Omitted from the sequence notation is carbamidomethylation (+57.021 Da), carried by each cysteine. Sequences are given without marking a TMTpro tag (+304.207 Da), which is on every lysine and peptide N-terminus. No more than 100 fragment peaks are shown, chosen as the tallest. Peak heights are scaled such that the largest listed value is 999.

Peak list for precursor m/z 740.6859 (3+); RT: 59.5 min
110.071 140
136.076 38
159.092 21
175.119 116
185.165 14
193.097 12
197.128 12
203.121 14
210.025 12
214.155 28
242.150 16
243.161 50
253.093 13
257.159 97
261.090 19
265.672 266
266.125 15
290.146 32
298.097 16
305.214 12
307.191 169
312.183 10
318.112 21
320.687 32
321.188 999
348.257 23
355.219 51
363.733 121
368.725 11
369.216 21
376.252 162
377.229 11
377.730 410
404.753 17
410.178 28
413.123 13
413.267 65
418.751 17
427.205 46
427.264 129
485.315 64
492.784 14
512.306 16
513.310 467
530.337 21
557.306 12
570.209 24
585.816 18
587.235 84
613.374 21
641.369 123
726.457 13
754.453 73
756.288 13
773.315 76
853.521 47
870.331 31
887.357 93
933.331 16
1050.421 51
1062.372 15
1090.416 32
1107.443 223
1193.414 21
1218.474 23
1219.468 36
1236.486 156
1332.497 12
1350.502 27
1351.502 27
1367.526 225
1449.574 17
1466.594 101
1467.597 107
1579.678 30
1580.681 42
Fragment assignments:
ion	m/z
y(1) +R	175.119
y(2) +D	290.146
y(3) +H	427.205
y(4) +C	587.235
y(5) +W	773.315
y(6) +N	887.357
y(7) +Y	1050.421
y(8) +G	1107.443
y(9) +E	1236.486
y(10) +M	1367.526
y(11) +V	1466.594
y(12) +L	1579.678
b(1) +A	376.252
b(2) +H	513.310
b(2)^2+	257.159
b(3) +Q	641.369
b(3)^2+	321.188
b(4) +L	754.453
b(4)^2+	377.730
b(5) +V	853.521
b(5)^2+	427.264
b(6)^2+ +M	492.784
b(7)^2+ +E	557.306
b(8)^2+ +G	585.816
y(3)-17	410.178
y(4)-17	570.209
y(5)-17	756.288
y(6)-17	870.331
y(8)-17	1090.416
y(9)-18	1218.474
y(9)-17	1219.468
y(10)-17	1350.502
y(11)-17	1449.574
b(3)-18^2+	312.183
b(4)-18^2+	368.725
b(4)-17^2+	369.216
b(5)-17^2+	418.751
a(1)	348.257
a(2)	485.315
a(3)	613.374
a(4)	726.457
int(QL-28)	214.155
int(QL)	242.150
int(HD)	253.093
int(ME)	261.090
int(HQ)	266.125
int(CH)	298.097
int(MEG)	318.112
int(CHD)	413.123
immonium H	110.071
immonium Y	136.076
immonium W	159.092
whole tag	305.214
y(10)-17 isotope	1351.502
y(11) isotope	1467.597
y(12) isotope	1580.681
Call: AHQLVMEGYNWCHDR (99%)
PTMs: only the fixed ones; Elemental formula: C90[13C]7H143N27[15N]2O27S2; Calculated monoisotopic mass: 2219.0325 Da; Precursor mass error: +1.5 ppm

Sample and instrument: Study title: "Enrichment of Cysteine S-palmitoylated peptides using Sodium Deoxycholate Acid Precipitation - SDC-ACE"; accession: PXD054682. Species listed for the study: Acyrthosiphon pisum and Mus musculus. The sample: material: tissue membrane protein fraction (pooled TMT mix of six tissues); tmt channels: kidney, heart, brain, liver, brown adipose tissue, white adipose tissue (2 replicates each), tissue mixture; extract: SDC-ACE enriched de-palmitoylated peptides; method: TMTpro labelling, high pH RP fractionation, Orbitrap Exploris 480, HCD; fraction: high pH fraction 05. Proteins were proteolysed with trypsin. Fragmentation method: HCD.